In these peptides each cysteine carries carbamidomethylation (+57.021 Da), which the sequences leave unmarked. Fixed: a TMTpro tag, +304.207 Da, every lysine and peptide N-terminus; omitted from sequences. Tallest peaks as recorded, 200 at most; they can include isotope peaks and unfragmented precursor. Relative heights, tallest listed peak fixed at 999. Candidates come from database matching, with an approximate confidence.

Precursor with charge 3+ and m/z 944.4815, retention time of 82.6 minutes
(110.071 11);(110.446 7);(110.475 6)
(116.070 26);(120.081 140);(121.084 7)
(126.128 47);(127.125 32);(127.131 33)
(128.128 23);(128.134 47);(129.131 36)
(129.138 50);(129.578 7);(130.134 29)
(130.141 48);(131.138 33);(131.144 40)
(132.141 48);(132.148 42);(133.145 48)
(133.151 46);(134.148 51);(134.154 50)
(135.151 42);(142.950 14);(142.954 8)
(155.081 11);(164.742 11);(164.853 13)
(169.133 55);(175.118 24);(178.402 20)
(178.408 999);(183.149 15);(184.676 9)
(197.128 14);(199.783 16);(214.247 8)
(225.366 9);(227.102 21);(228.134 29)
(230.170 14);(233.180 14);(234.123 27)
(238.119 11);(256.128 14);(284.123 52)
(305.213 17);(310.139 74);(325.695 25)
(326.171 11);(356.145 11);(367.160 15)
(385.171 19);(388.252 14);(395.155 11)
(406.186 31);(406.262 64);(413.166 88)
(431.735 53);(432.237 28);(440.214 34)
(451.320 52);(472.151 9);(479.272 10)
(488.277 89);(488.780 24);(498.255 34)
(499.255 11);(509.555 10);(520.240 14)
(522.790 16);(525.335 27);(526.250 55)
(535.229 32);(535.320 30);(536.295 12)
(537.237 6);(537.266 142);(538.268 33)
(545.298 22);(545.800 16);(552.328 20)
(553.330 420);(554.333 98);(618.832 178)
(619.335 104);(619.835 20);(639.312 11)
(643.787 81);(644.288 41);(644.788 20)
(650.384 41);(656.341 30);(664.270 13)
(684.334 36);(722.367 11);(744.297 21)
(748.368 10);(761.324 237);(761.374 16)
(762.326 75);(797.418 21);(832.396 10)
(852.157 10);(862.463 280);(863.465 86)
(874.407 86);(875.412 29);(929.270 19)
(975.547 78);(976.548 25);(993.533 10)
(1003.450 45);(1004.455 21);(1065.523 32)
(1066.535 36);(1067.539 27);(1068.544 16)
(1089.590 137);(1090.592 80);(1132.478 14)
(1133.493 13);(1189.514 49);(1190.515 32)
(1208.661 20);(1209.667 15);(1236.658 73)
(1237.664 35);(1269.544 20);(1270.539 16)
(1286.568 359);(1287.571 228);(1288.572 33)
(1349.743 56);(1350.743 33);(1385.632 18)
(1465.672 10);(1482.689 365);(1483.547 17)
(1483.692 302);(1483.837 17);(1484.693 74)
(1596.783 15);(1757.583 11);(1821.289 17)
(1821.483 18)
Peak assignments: 175.118 [y1 +R], 406.186 [y3 +CA], 535.229 [y4 +E], 664.270 [y5 +E], 761.324 [y6 +P], 874.407 [y7 +L], 1003.450 [y8 +E], 1189.514 [y10 +GE], 1286.568 [y11 +P], 643.787 [y11^2+], 1385.632 [y12 +V], 1482.689 [y13 +P], 406.262 [b1 +T], 553.330 [b2 +F], 650.384 [b3 +P], 862.463 [b5 +PD], 975.547 [b6 +L], 1089.590 [b7 +N], 1236.658 [b8 +F], 1349.743 [b9 +L], 744.297 [y6-NH3], 1269.544 [y11-NH3], 1465.672 [y13-NH3], 535.320 [b2-H2O], 525.335 [a2], 1208.661 [a8], 155.081 [int. PG], 169.133 [int. PV-CO], 197.128 [int. PV], 227.102 [int. PE], 228.134 [int. LN], 284.123 [int. PGE], 310.139 [int. PPD], 326.171 [int. PDL], 356.145 [int. PEE], 413.166 [int. PGEE], 440.214 [int. PDLN], 526.250 [int. PGEEL], 537.266 [int. PPDLN], 684.334 [int. PPDLNF], 120.081 [Imm-F], 305.213 [whole tag], 126.128 [reporter ion], 127.125 [reporter ion], 127.131 [reporter ion], 128.128 [reporter ion], 128.134 [reporter ion], 129.131 [reporter ion], 129.138 [reporter ion], 130.134 [reporter ion], 130.141 [reporter ion], 131.138 [reporter ion], 131.144 [reporter ion], 132.141 [reporter ion], 132.148 [reporter ion], 133.145 [reporter ion], 133.151 [reporter ion], 134.148 [reporter ion], 134.154 [reporter ion], 135.151 [reporter ion], 121.084 [Imm-F isotope], 538.268 [int. PPDLN isotope], 554.333 [b2 isotope], 644.288 [y11^2+ isotope], 644.788 [y11^2+ 2nd isotope], 762.326 [y6 isotope], 863.465 [b5 isotope], 875.412 [y7 isotope], 976.548 [b6 isotope], 1004.455 [y8 isotope], 1090.592 [b7 isotope], 1190.515 [y10 isotope], 1209.667 [a8 isotope], 1237.664 [b8 isotope], 1270.539 [y11-NH3 isotope], 1287.571 [y11 isotope], 1288.572 [y11 2nd isotope], 1350.743 [b9 isotope], 1483.692 [y13 isotope], 1484.693 [y13 2nd isotope]
Interpretation: TFPPDLNFLPVPGEELPEECAR (near certain)
Modifications: only the fixed ones; Molecular formula: C122[13C]7H196N28[15N]2O39S; Mass error: +1.9 ppm; Backbone bonds with an ion: 18 of 21; Protein: Clustered mitochondria protein homolog (CLUH, O75153); Position in protein: 569-590; Taxon: Homo sapiens

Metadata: Origin (species): Homo sapiens. The digesting enzyme was trypsin. Instrument = Orbitrap Fusion Lumos; fragmentation = HCD.